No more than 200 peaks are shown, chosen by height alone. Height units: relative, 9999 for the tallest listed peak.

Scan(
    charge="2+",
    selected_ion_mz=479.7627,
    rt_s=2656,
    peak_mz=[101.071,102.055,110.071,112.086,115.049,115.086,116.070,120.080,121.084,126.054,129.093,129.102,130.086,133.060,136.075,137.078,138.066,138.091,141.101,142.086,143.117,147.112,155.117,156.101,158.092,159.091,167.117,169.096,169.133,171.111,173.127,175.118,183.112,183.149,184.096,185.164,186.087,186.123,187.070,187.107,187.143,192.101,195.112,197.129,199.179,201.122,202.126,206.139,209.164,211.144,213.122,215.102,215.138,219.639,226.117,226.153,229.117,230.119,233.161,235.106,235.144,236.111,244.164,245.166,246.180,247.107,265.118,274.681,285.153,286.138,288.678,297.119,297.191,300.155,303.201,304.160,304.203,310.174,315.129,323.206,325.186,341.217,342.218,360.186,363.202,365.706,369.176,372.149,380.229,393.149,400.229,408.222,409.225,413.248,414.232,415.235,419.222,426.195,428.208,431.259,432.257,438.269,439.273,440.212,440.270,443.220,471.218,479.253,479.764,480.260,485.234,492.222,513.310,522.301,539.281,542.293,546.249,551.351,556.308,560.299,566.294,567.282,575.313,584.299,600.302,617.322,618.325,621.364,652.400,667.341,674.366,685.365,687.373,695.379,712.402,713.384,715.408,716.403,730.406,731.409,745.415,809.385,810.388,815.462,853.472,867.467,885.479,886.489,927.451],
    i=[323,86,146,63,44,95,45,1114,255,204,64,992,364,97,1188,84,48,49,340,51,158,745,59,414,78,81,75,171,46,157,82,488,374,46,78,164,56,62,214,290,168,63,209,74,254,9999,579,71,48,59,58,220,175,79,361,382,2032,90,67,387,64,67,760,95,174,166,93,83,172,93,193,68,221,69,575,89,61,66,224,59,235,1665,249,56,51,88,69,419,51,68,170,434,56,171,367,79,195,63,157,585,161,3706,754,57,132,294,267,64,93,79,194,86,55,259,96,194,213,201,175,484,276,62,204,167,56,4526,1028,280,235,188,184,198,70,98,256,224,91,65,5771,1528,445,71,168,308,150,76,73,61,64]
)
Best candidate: DILGEQGVK
Certainty: firm
Modifications: none
Chemical formula: C41H71N11O15
Precursor mass error: -2.4 ppm
Protein: Cbb3-type cytochrome c oxidase subunit (VC_1439, Q9KS22)
Position in protein: 216-224
Neutral mass: 957.511 Da
Residues the ladder does not order: D1-I2
Labelled peaks:
147.112 y1
246.180 y2
303.201 y3
431.259 y4
560.299 y5
617.322 y6
730.406 y7
365.706 y7^2
229.117 b2
129.102 y1-H2O
130.086 y1-NH3
413.248 y4-H2O
414.232 y4-NH3
542.293 y5-H2O
712.402 y7-H2O
713.384 y7-NH3
201.122 a2
479.764 parent^2
143.117 internal LG-CO
158.092 internal QG-CO
171.111 internal LG
186.087 internal QG
187.070 internal GE
285.153 internal QGV
297.119 internal GEQ-H2O
300.155 internal LGE
315.129 internal GEQ
372.149 internal GEQG
101.071 Imm-Q
102.055 Imm-E
202.126 a2 iso1
230.119 b2 iso1
304.203 y3 iso1
415.235 y4-NH3 iso1
618.325 y6 iso1
731.409 y7 iso1

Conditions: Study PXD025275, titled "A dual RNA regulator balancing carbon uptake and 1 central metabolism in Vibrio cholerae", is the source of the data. The origin of the sample is Vibrio cholerae O1 biovar El Tor str. N16961. Experimental condition: material: cell lysate immunoprecipitate; genotype: wild type with SPA-tagged vcdP over-expression plasmid; treatment: anti-FLAG pull-down; medium: LB; time: mid-log phase. The proteins had been digested by trypsin. The mass spectrometer used was Q Exactive Plus, with HCD as the fragmentation method.